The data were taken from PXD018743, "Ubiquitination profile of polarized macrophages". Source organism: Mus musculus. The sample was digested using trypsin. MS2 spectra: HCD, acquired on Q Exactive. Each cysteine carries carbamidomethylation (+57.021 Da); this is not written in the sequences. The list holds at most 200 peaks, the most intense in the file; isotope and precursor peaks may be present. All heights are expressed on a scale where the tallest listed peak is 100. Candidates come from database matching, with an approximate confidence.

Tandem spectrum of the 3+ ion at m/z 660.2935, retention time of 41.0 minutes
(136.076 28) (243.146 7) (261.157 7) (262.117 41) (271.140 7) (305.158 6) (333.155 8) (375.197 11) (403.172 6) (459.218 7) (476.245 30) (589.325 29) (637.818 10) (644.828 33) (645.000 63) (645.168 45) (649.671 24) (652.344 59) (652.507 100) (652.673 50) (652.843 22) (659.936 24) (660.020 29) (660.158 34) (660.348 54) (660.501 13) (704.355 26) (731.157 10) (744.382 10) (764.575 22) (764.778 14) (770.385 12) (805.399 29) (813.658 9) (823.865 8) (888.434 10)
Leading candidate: GGFAK[GG]CYEM[Oxidation]TDLTNNK - 0.99
Theoretical neutral mass: 1977.8561 Da
Precursor mass error: +1.3 ppm
Share of listed intensity explained: 28%
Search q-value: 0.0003
Protein's organism: Mus musculus
Measured neutral mass: 1977.859 Da
Residues the ladder does not order: G1-F3, K5-M9, N15-K16
Ion assignments:
m/z 136.08: imm(Y)
m/z 243.15: y2-18
m/z 261.16: y2
m/z 262.12: b3
m/z 305.16: a4
m/z 333.16: b4
m/z 375.20: y3
m/z 459.22: y4-17
m/z 476.25: y4
m/z 589.33: y5
m/z 704.36: y6
m/z 805.40: y7
m/z 823.87: y12^2
m/z 888.43: y8-64